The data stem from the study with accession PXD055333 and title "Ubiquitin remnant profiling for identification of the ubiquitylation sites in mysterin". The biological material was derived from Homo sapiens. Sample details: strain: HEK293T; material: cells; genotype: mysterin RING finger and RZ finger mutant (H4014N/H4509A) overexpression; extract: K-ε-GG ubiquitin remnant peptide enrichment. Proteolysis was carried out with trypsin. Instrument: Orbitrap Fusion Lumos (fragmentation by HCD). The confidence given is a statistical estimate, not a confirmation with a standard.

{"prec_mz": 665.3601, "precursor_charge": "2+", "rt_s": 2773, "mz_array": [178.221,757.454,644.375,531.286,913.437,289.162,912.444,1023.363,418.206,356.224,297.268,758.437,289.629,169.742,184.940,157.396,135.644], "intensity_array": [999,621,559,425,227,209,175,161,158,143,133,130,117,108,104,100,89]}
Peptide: TDNK[+114.0429]LLLENR, probability 99%
PTMs: a diglycine remnant of ubiquitin on K4
Calculated monoisotopic mass: 1328.7048 Da
Precursor mass error: +0.6 ppm
Intensity explained: 44%
Backbone bonds with an ion: 5 of 9
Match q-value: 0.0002
Organism: Homo sapiens
Explained peaks:
289.162  y2
418.206  y3
531.286  y4
644.375  y5
757.454  y6